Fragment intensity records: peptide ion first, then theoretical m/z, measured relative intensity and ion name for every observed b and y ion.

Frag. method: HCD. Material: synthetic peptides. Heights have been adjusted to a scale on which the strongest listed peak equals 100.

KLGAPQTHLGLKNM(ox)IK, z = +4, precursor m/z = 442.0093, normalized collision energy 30
(1069.62, 3%) = y9
(932.56, 8%) = y8
(819.48, 12%) = y7
(762.42, 26%) = y14++
(753.42, 3%) = b14++
(733.91, 5%) = y13++
(698.39, 50%) = y12++
(696.40, 3%) = b7
(649.87, 15%) = y11++
(649.37, 10%) = y5
(595.36, 5%) = b6
(585.84, 31%) = y10++
(558.83, 4%) = b11++
(546.31, 10%) = y15+++
(540.31, 3%) = b15+++
(535.31, 21%) = y9++
(521.28, 21%) = y4
(508.62, 5%) = y14+++
(502.61, 4%) = b14+++
(502.29, 17%) = b10++
(489.61, 6%) = y13+++
(473.78, 3%) = b9++
(467.30, 14%) = b5
(466.78, 12%) = y8++
(465.93, 100%) = y12+++
(433.58, 3%) = y11+++
(417.24, 8%) = b8++
(410.24, 8%) = y7++
(407.23, 5%) = y3
(390.89, 5%) = y10+++
(381.73, 3%) = y6++
(370.24, 24%) = b4
(357.21, 6%) = y9+++
(325.19, 3%) = y5++
(299.21, 3%) = b3
(260.20, 5%) = y2
(242.19, 8%) = b2
(234.15, 1%) = b5++
(147.11, 12%) = y1

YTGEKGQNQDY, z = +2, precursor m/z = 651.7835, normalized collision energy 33
(1139.50, 20%) = y10
(1121.49, 18%) = b10
(1038.45, 56%) = y9
(1006.46, 13%) = b9
(981.43, 4%) = y8
(878.40, 28%) = b8
(852.38, 23%) = y7
(764.36, 33%) = b7
(667.27, 2%) = y5
(636.30, 13%) = b6
(579.28, 14%) = b5
(570.25, 2%) = y10++
(561.25, 10%) = b10++
(503.73, 6%) = b9++
(451.18, 22%) = b4
(439.70, 9%) = b8++
(425.17, 8%) = y3
(382.68, 3%) = b7++
(322.14, 5%) = b3
(297.11, 64%) = y2
(265.12, 100%) = b2
(182.08, 95%) = y1

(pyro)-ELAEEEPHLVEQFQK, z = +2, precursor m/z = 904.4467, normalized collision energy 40
(1386.65, 10%) = b12
(1258.59, 27%) = b11
(1129.55, 25%) = b10
(1125.61, 29%) = y9
(1030.48, 42%) = b9
(1028.55, 12%) = y8
(917.40, 100%) = b8
(891.49, 28%) = y7
(778.41, 37%) = y6
(683.29, 6%) = b6
(679.34, 32%) = y5
(563.31, 6%) = y9++
(554.25, 22%) = b5
(550.30, 17%) = y4
(514.78, 14%) = y8++
(425.20, 44%) = b4
(422.24, 42%) = y3
(296.16, 73%) = b3
(275.17, 29%) = y2
(225.12, 12%) = b2
(147.11, 45%) = y1

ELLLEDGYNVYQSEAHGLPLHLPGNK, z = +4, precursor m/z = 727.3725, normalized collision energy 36
(1469.79, 5%) = y14
(1253.71, 2%) = y12
(1182.67, 7%) = y11
(1146.57, 1%) = b10
(1045.62, 14%) = y10
(987.51, 6%) = y18++
(930.49, 5%) = y17++
(880.96, 21%) = y16++
(875.51, 24%) = y8
(799.43, 4%) = y15++
(735.40, 13%) = y14++
(665.37, 6%) = y6
(627.36, 2%) = y12++
(591.84, 6%) = y11++
(528.31, 15%) = y5
(438.26, 4%) = y8++
(415.23, 100%) = y4
(356.22, 20%) = b3
(333.19, 2%) = y6++
(318.18, 6%) = y3
(261.16, 8%) = y2
(260.16, 2%) = y7+++
(243.13, 68%) = b2
(147.11, 2%) = y1

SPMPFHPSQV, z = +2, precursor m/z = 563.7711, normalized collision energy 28
(942.45, 27%) = y8
(881.40, 3%) = b8
(811.41, 100%) = y7
(794.37, 11%) = b7
(714.36, 4%) = y6
(697.31, 10%) = b6
(567.29, 5%) = y5
(520.26, 16%) = y9++
(505.23, 6%) = b9++
(471.73, 6%) = y8++
(430.23, 25%) = y4
(413.19, 3%) = b4
(406.21, 3%) = y7++
(333.18, 3%) = y3
(316.13, 7%) = b3
(246.14, 4%) = y2
(185.09, 35%) = b2
(118.09, 6%) = y1

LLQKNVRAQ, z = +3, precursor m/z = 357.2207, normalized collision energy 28
(843.48, 5%) = y7
(715.42, 79%) = y6
(597.37, 5%) = b5
(587.33, 100%) = y5
(478.79, 94%) = y8++
(473.28, 34%) = y4
(426.77, 10%) = b7++
(422.24, 30%) = y7++
(374.21, 35%) = y3
(358.21, 41%) = y6++
(355.23, 4%) = b3
(227.18, 15%) = b2
(218.11, 10%) = y2
(147.08, 12%) = y1